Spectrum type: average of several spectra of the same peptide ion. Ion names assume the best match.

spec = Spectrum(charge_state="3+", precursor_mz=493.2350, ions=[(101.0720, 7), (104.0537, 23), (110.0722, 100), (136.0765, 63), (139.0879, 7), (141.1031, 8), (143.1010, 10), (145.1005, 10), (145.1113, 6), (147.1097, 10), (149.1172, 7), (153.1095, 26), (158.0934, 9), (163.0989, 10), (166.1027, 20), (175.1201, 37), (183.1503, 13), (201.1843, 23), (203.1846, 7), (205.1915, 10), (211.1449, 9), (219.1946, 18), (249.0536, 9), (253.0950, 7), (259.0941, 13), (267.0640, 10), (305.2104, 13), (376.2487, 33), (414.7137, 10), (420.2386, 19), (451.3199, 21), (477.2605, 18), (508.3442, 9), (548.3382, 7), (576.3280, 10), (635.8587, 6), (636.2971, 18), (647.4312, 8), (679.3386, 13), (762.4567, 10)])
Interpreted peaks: 175.1201 (y1); 636.2971 (y5); 376.2487 (b1); 679.3386 (b4); 158.0934 (y1-NH3); 104.0537 (immonium M); 136.0765 (immonium Y); 305.2104 (intact tag)
Possible sequences:
- (itraq8)-AMGDYGC(cam)MLR - probable, 90%
Mods: an iTRAQ 8-plex tag on the N-terminus and carbamidomethylation on C7 | Calculated mass: 1476.6830 Da | Explained intensity: 31% | Bond coverage: 4 of 9 | Protein: Undecaprenyl-phosphate 4-deoxy-4-formamido-L-arabinose transferase (arnC, P77757)

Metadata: Organism(s): Escherichia coli. Fragmentation was done with HCD.